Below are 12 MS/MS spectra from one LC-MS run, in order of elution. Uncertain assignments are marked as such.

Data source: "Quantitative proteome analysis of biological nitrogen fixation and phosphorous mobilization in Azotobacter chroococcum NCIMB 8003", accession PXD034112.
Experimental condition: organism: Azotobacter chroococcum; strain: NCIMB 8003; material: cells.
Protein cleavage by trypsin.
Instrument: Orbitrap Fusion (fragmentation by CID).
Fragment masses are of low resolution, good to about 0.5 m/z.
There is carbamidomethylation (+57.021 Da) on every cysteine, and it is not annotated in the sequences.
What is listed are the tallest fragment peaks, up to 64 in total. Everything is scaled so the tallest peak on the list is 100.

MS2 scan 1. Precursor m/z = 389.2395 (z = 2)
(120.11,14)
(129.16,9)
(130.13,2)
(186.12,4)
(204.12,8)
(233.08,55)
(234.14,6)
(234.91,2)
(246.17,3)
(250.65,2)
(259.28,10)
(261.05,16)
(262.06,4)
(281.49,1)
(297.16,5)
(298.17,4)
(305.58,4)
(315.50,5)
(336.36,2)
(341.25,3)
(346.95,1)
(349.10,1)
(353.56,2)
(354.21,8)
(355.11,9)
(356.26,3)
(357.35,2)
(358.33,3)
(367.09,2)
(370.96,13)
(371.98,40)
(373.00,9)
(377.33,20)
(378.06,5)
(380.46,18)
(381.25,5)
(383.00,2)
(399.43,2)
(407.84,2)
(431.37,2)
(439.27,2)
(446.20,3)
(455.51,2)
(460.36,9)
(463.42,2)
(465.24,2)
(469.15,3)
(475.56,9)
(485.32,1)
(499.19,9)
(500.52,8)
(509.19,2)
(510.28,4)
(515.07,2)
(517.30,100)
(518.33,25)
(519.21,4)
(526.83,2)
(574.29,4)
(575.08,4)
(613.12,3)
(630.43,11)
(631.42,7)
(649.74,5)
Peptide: FLKGQGK (confidence 75%)
Measured neutral mass: 776.464 Da
Ions assigned: y(1)-H2O (129.16), y(2)-H2O (186.12), y(2) (204.12), a(2) (233.08), y(5)^2 (259.28), b(2) (261.05), precursor-H2O^2 (380.46), b(4) (446.20), y(5) (517.30), y(5) M+1 (518.33), b(5) (574.29), y(6) (630.43)

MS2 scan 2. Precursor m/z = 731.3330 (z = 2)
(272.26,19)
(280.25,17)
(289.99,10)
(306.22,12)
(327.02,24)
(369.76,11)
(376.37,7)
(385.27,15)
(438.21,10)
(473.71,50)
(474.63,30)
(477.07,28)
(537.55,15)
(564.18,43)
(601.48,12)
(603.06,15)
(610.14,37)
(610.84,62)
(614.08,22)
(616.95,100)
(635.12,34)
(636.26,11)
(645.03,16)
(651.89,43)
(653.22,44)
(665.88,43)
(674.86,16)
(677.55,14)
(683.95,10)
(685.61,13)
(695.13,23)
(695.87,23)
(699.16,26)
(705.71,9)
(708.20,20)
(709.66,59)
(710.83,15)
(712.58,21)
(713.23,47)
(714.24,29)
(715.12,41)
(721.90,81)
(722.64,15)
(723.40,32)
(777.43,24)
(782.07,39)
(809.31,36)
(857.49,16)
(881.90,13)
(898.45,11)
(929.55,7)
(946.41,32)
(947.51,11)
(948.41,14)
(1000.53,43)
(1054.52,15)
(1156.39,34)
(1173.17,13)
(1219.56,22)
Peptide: LESAEHCASTSNR (confidence 85%)
Mass error: +13.7 ppm | Intensity explained: 19% | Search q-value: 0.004 | Measured neutral mass: 1460.651 Da
Ions assigned: y(3) (376.37), y(4) (477.07), y(5) (564.18), y(11)^2 (610.14), y(6) (635.12), y(6) M+1 (636.26), y(12)^2 (674.86), precursor-H2O^2 (721.90), b(11) (1173.17), y(11) (1219.56)

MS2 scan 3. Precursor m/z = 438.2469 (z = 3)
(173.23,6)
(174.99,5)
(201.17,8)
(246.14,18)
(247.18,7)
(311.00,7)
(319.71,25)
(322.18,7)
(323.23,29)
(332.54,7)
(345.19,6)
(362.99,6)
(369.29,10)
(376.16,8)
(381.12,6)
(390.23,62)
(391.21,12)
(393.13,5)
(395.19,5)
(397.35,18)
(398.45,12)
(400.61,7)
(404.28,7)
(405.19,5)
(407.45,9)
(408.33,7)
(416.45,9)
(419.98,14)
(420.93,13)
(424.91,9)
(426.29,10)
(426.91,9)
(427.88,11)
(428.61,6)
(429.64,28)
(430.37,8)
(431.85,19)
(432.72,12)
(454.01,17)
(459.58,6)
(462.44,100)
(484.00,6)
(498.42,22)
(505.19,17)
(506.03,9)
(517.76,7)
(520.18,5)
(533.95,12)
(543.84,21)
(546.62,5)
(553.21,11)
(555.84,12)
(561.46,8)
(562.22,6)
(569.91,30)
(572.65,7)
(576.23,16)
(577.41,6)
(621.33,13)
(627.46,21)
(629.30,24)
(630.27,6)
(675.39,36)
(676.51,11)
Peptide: RRPVEVADSQR (confidence 90%)
Mass error: +13.8 ppm | Intensity explained: 37% | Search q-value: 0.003 | Measured neutral mass: 1311.719 Da
Ions assigned: y(1) (174.99), b(5)^2 (319.71), b(6)^2 (369.29), y(3) (390.23), y(3) M+1 (391.21), b(8)^2 (462.44), y(4) (505.19), b(10)^2 or y(10)-H2O^2 (569.91), y(5) (576.23), y(5) M+1 (577.41), y(6) (675.39), y(6) M+1 (676.51)

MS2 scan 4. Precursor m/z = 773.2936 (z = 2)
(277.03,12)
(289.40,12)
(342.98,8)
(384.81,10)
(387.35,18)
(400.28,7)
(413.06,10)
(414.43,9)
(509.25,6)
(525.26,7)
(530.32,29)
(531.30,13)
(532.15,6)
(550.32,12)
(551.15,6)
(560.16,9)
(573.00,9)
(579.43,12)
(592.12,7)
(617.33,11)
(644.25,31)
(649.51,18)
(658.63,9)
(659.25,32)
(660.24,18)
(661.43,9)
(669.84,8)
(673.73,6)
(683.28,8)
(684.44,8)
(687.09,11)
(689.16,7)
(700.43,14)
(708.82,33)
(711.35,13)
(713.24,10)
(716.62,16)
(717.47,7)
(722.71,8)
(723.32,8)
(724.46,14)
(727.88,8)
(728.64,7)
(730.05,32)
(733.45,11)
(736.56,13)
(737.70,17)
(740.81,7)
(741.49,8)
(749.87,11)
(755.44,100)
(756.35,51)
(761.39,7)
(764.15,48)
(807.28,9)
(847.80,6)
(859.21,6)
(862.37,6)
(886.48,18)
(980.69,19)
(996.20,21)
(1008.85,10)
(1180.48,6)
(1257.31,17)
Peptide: CGAEDQYGDNCEK (confidence 50%)
Measured neutral mass: 1544.573 Da
Ions assigned: b(4)-H2O (400.28), y(4) (550.32), b(6)-NH3 (644.25), precursor-H2O^2 (764.15), b(7)-NH3 (807.28), b(9) (996.20), y(10) (1257.31)

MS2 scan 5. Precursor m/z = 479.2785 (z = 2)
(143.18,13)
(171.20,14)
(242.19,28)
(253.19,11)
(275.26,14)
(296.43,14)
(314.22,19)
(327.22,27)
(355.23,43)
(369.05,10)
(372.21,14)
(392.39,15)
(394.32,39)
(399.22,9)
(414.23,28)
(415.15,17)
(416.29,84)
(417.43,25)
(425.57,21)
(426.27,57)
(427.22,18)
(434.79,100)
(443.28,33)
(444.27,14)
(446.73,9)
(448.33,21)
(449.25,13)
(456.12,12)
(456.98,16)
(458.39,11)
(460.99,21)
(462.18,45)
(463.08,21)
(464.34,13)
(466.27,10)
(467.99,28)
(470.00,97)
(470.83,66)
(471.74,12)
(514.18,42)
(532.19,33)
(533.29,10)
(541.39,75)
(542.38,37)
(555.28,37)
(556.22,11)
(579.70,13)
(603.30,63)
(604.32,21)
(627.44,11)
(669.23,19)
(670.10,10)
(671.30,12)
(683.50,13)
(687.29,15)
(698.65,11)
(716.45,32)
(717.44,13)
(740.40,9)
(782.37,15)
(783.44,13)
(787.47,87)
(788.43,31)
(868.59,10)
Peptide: AVALAEQGKA (confidence 99%)
Mass error: +13.9 ppm | Intensity explained: 48% | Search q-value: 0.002 | Measured neutral mass: 956.542 Da
Ions assigned: a(2) (143.18), b(2) (171.20), b(3) (242.19), y(3) (275.26), a(4) (327.22), b(4) (355.23), y(8)^2 (394.32), b(5) (426.27), b(5) M+1 (427.22), b(9)^2 or y(9)-H2O^2 (434.79), precursor-H2O^2 (470.00), y(5) (532.19), y(5) M+1 (533.29), b(6) (555.28), b(6) M+1 (556.22), y(6) (603.30), y(6) M+1 (604.32), b(7) (683.50), y(7) (716.45), y(7) M+1 (717.44), b(8) (740.40), y(8) (787.47), y(8) M+1 (788.43)

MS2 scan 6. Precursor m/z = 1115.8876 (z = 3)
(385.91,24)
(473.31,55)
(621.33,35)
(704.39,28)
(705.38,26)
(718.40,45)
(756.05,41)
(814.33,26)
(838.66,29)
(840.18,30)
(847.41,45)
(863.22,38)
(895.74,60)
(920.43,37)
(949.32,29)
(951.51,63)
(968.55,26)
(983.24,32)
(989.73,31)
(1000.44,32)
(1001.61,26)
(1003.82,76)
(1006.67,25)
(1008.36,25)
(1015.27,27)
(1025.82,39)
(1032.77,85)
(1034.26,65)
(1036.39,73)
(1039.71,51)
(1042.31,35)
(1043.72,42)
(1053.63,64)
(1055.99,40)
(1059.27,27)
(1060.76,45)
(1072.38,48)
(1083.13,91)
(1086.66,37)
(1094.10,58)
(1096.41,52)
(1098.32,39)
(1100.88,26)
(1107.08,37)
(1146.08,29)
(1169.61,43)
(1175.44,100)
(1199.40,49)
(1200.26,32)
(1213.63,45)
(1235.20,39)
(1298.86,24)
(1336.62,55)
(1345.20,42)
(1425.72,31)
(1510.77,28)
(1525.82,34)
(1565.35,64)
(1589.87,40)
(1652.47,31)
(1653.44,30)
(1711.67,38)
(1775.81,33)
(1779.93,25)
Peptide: unassigned
Measured neutral mass: 3344.641 Da

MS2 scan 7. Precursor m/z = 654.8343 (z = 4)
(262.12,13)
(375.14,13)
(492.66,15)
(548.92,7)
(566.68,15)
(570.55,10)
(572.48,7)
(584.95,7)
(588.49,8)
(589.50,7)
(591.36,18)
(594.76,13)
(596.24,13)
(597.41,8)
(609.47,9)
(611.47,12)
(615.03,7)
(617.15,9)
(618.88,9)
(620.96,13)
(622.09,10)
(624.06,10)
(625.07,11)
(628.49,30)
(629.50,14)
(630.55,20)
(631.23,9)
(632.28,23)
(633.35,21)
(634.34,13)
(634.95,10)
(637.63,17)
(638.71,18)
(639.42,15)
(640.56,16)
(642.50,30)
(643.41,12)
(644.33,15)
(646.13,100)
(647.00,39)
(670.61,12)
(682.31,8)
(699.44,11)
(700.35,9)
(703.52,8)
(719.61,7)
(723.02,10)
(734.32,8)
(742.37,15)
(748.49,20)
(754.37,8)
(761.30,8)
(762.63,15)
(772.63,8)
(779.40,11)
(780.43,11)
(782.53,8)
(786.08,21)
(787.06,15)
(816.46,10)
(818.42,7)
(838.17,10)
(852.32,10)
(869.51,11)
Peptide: none found
Measured neutral mass: 2615.308 Da

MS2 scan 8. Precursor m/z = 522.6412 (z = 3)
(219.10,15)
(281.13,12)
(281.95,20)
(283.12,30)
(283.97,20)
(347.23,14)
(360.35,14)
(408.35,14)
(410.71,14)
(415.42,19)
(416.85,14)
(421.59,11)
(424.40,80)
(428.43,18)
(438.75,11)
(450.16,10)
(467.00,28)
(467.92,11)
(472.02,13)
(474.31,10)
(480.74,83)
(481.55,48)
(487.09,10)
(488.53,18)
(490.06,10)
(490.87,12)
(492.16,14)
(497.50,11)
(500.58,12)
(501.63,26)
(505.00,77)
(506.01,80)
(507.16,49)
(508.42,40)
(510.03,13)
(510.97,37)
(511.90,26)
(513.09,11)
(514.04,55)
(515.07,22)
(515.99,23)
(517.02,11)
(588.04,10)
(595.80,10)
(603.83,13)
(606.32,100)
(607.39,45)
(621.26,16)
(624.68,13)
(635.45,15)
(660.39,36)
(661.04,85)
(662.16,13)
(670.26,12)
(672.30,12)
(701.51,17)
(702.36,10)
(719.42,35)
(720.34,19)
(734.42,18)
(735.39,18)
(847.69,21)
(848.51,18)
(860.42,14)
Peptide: LTHTPALLLSGDISK (confidence 70%)
Measured neutral mass: 1564.902 Da
Ions assigned: y(3) (347.23), y(7)^2 (360.35), y(8)^2 (416.85), b(8)^2 (424.40), b(9)^2 (480.74), y(6) (606.32), y(6) M+1 (607.39), b(6) (621.26), y(7) (719.42), y(7) M+1 (720.34), b(7) (734.42)

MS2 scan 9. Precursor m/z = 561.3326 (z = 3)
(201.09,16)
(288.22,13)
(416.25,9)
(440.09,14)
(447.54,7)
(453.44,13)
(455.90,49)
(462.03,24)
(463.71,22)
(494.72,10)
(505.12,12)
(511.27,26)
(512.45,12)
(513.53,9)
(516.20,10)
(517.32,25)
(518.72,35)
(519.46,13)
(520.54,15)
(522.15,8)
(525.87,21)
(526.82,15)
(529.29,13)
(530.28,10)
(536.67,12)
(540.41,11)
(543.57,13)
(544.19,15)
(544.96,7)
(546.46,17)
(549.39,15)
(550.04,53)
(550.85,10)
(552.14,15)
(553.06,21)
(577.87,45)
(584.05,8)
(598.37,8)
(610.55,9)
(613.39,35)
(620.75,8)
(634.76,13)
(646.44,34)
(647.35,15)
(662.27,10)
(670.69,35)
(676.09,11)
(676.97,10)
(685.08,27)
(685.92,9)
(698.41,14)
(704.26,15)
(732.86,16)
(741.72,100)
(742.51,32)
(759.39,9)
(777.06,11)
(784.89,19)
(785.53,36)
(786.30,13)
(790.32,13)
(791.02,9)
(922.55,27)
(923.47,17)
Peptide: LSLQRPDILETQLR (confidence 99%)
Mass error: +14.1 ppm | Intensity explained: 27% | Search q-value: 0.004 | Measured neutral mass: 1680.976 Da
Ions assigned: b(2) (201.09), y(2) (288.22), y(3) (416.25), y(8)^2 or y(12)^3 (494.72), y(4) (517.32), b(9)^2 (518.72), b(5) (598.37), y(10)^2 (620.75), y(5) (646.44), y(5) M+1 (647.35), y(11)^2 (685.08), y(12)^2 (741.72), y(6) (759.39), y(13)^2 (784.89)

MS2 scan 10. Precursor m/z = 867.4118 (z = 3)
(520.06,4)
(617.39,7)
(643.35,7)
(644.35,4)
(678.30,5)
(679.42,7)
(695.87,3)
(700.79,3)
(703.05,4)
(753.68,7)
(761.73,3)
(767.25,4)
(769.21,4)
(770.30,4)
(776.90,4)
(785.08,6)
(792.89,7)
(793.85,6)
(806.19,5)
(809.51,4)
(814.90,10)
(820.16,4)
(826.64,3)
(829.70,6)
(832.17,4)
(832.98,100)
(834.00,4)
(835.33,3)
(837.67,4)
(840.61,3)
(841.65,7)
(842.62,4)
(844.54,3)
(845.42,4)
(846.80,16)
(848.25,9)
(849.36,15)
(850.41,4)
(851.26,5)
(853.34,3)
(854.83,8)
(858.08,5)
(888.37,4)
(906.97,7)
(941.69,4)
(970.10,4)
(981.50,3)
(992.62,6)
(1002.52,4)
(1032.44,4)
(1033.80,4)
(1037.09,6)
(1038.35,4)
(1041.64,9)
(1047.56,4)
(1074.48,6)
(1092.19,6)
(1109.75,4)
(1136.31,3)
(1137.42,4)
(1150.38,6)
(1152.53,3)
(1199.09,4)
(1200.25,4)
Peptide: no peptide assigned
Measured neutral mass: 2599.214 Da

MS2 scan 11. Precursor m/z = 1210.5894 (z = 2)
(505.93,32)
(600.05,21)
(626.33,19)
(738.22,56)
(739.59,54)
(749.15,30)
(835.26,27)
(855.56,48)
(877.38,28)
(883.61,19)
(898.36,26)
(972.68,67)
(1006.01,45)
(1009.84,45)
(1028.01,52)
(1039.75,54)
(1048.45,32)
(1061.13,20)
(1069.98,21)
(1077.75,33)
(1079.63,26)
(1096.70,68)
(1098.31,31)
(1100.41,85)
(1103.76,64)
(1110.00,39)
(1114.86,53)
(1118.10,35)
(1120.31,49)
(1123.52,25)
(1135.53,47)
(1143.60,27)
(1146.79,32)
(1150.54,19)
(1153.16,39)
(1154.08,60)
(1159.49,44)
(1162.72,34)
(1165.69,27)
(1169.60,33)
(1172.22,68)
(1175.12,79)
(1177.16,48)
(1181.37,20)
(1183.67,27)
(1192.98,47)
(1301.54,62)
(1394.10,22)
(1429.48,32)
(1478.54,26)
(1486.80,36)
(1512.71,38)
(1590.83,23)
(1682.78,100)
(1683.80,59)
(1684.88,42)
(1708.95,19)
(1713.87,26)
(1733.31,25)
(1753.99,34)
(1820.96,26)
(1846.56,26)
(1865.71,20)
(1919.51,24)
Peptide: LTGHEEAPAEDASTQGLIDYFR (confidence 90%)
Mass error: +14.5 ppm | Intensity explained: 24% | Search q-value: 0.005 | Measured neutral mass: 2419.164 Da
Ions assigned: y(4) (600.05), b(7) (738.22), y(13)-H2O^2 (749.15), b(8) (835.26), y(16)^2 (877.38), y(7) (883.61), y(20)^2 (1103.76), b(21)^2 (1123.52), b(11) (1150.54), y(21)^2 (1154.08), y(15) (1682.78), y(15) M+1 (1683.80), y(16) (1753.99), b(18) (1820.96), y(17)-NH3 (1865.71)

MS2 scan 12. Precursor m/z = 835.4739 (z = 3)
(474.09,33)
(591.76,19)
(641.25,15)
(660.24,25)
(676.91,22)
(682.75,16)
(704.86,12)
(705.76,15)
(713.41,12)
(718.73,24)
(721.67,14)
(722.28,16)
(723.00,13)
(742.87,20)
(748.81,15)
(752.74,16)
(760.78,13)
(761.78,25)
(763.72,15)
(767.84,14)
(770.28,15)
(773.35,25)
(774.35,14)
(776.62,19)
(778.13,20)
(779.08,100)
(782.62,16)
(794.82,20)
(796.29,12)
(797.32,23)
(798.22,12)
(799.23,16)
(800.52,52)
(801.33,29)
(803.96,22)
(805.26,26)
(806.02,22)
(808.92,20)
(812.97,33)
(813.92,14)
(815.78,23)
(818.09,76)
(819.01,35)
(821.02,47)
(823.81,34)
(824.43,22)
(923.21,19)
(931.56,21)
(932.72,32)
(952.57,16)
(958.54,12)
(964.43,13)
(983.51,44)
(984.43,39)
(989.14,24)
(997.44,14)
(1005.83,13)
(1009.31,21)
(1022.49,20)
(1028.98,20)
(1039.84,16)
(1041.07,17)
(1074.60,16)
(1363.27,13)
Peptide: AVPGAADVKLEQATGLPLLSVSPDR (confidence 40%)
Measured neutral mass: 2503.400 Da
Ions assigned: y(4) (474.09), y(6) (660.24), b(15)^2 (704.86), y(7) (773.35), y(7) M+1 (774.35), y(23)^3 (779.08), b(19)^2 (923.21), y(9) (983.51)